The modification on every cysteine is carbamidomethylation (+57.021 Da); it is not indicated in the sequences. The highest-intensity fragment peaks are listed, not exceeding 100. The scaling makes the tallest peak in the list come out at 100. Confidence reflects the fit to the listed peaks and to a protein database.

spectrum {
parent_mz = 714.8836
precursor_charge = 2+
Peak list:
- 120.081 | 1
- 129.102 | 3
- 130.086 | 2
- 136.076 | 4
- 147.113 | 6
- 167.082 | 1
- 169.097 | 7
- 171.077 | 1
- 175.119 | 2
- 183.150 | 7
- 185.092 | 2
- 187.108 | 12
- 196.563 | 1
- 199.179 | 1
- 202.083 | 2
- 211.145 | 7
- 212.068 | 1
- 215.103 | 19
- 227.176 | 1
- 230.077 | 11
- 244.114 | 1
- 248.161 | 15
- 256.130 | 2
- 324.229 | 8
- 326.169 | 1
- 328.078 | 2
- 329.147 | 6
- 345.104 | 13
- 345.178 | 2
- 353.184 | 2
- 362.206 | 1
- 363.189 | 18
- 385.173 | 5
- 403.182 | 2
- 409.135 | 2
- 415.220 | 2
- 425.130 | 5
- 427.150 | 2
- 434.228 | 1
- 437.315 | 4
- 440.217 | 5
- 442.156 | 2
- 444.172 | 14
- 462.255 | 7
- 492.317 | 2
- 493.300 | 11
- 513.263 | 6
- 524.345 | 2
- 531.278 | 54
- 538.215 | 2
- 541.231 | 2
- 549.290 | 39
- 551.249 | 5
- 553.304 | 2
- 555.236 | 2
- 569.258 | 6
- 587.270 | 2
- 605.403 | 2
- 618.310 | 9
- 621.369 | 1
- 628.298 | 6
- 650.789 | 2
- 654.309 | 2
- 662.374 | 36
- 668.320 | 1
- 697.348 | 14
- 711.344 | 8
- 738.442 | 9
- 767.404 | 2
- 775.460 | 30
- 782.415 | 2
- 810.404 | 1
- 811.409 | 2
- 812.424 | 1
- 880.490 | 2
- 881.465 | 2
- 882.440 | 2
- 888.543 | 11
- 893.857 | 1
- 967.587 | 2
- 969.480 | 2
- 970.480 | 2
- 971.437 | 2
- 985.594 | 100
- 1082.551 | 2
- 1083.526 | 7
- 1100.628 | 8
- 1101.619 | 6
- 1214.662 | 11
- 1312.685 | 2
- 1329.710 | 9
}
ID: VDNDPLLLSVDTK 0.99
Modifications: none
Calculated mass: 1427.7508 Da
Explained intensity: 76%
Cleavages seen: 12 of 12
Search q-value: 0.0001
Precursor neutral mass: 1427.753 Da
Order not fixed by the main ion series: none
Peak identities: y9+ = 985.594; y5-H2O+ = 531.278; y5+ = 549.290; y6+ = 662.374; y7+ = 775.460; b2+ = 215.103; y3+ = 363.189; y2+ = 248.161; b4+ = 444.172; DND internal = 345.104; a2+ = 187.108; DN internal = 230.077; y8+ = 888.543; y9++ = 493.300; y11+ = 1214.662; y12+ = 1329.710; PLL internal = 324.229; y10+ = 1100.628; y4+ = 462.255; PL internal = 211.145; PL-CO internal = 183.150; b3+ = 329.147; y1+ = 147.113; NDPL internal = 440.217; PLLL internal = 437.315; y1-H2O+ = 129.102; DN-CO internal = 202.083; SVDT internal = 403.182; y3-H2O+ = 345.178; b8+ = 880.490; b6+ = 654.309; PLLLS internal = 524.345; b4-NH3+ = 427.150; y1-NH3+ = 130.086; y12-NH3+ = 1312.685; b7+ = 767.404; b5+ = 541.231; DNDP internal = 442.156; LSVD internal = 415.220; y9-H2O+ = 967.587; LL-CO internal = 199.179; DPL internal = 326.169; LL internal = 227.176

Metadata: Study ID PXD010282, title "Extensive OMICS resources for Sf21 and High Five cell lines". Species in the dataset: Spodoptera frugiperda and Trichoplusia ni. Conditions of this sample: strain: High Five; material: cells; extract: tryptic peptides, high pH reversed-phase prefractionated; method: MaxQuant Andromeda peak list, HCD FTMS. Protease for the digest: trypsin. Fragment m/z values are singly charged equivalents where a charge could be assigned, and as recorded otherwise.